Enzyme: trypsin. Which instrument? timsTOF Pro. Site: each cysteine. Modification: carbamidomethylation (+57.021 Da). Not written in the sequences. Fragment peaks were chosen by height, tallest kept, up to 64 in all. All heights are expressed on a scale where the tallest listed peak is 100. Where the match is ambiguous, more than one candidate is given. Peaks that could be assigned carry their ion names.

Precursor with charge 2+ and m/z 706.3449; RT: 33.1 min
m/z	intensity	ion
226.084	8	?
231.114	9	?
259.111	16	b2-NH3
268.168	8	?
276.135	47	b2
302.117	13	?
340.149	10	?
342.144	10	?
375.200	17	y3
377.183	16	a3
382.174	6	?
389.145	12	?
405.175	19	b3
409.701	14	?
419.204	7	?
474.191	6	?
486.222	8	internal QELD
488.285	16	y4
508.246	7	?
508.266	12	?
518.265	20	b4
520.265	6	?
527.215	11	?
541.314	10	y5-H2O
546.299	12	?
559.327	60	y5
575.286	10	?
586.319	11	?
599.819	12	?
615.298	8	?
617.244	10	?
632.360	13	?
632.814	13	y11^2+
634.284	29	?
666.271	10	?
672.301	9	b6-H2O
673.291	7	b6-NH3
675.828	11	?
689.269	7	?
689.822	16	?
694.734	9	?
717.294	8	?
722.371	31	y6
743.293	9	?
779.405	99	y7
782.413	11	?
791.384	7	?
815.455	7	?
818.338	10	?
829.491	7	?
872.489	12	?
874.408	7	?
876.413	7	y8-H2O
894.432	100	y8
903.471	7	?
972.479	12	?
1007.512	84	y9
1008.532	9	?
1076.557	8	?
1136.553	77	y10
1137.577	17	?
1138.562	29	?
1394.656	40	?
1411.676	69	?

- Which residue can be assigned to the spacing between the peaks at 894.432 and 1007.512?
  They sit 113.080 apart, and that matches leucine or isoleucine (L/I) (residue mass 113.084).

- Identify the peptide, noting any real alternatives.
  FQELDGYALEAR
Est. probability: 99%

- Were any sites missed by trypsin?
  None.

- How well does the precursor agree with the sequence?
  A theoretical m/z of 706.3462 puts the error at -1.9 ppm.

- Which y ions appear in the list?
  y3, y4, y5, y6, y7, y8, y9, y10 and y11.

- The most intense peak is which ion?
  You are looking at y8 at m/z 894.432, which corresponds to the last 8 residues (DGYALEAR), charge 1+.